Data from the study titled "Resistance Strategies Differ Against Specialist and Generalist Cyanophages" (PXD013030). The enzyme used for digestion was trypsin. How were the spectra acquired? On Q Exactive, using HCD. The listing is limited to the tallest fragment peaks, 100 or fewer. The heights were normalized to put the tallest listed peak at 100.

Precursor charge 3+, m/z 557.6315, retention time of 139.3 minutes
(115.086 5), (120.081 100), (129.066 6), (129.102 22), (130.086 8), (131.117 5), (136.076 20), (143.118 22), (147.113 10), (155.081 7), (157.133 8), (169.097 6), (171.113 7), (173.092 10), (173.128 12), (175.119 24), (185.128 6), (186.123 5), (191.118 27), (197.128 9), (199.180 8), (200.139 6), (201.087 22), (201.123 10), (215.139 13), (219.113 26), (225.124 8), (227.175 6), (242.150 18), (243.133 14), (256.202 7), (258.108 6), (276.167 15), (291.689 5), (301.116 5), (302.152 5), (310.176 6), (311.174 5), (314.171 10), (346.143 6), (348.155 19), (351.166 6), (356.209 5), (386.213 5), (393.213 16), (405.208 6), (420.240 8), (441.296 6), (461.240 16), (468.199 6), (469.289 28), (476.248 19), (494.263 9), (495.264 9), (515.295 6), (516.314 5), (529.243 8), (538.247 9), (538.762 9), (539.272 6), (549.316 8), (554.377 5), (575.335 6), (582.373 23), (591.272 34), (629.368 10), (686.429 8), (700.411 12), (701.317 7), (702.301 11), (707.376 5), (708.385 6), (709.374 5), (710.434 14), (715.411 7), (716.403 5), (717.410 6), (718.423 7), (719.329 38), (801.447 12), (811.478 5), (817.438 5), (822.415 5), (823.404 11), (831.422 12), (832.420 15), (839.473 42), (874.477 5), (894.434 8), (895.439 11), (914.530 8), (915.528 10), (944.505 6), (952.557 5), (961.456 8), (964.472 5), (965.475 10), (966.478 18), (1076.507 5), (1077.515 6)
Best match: RQAILQELQDAETR, very strong, 99%
Modified residues: none
Elemental formula: C69H119N23O25
Mass error: -1.2 ppm
Matched intensity: 29%
Peak annotations:
175.119 → y_1
276.167 → y_2
291.689 → b_5 2+
351.166 → y_6-H2O 2+
356.209 → b_3
405.208 → y_3
420.240 → b_7 2+
441.296 → a_4
469.289 → b_4
476.248 → y_4
554.377 → a_5
582.373 → b_5
591.272 → y_5
701.317 → y_6-H2O
702.301 → y_6-NH3
710.434 → b_6
719.329 → y_6
811.478 → a_7
832.420 → y_7
839.473 → b_7
952.557 → b_8
961.456 → y_8